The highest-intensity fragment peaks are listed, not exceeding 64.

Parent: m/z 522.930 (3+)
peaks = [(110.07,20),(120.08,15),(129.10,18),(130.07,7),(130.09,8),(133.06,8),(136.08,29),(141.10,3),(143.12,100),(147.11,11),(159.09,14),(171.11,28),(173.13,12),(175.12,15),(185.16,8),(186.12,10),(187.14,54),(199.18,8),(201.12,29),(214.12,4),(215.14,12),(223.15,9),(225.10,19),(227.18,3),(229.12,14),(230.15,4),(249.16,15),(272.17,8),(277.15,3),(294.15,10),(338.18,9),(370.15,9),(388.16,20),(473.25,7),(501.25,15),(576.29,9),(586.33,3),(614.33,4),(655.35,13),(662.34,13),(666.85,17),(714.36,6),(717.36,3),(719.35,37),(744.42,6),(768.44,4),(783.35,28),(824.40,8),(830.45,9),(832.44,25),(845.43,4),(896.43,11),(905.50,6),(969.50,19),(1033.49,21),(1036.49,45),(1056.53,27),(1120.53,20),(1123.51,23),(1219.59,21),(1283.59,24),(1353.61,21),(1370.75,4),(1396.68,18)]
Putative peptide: GLLYSHIGWM(ox)VM(ox)K
Posterior probability: 0.99
Elemental formula: C72H111N17O18S2; Calculated mass: 1565.7734 Da; Intensity explained: 53%; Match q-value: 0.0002; Source protein: Acyl-CoA desaturase (SMACR_01733, A0A8S9A0Z2); Residues: 158-170; Taxon: Sordaria macrospora; Order taken from the database: G1-L2, G8-V11
Ions assigned:
110.07: imm H
129.10: y(1)-H2O
130.09: y(1)-NH3
136.08: imm Y
143.12: a(2)
147.11: y(1)
159.09: imm W
171.11: b(2)
230.15: y(2)-CH4SO
294.15: y(2)
338.18: int. SHI
370.15: int. YSH-H2O
388.16: int. YSH
501.25: int. LYSH
662.34: y(5)-CH4SO
719.35: y(6)-CH4SO
783.35: y(6)
896.43: y(7)
969.50: y(8)-CH4SO
1033.49: y(8)
1056.53: y(9)-CH4SO
1120.53: y(9)
1219.59: y(10)-CH4SO
1283.59: y(10)
1396.68: y(11)

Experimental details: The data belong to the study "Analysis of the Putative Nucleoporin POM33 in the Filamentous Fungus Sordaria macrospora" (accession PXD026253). The sample derives from Sordaria macrospora. Sample conditions: material: mycelium; medium: biomalt maize medium (BMM), liquid; time: 3 days growth; extract: anti-TagRFP-T pulldown, in-gel tryptic digest. Digestion of the proteins employed trypsin. Spectrometer: Q Exactive HF. Where isotope peaks gave a fragment's charge, it was converted to its singly charged m/z.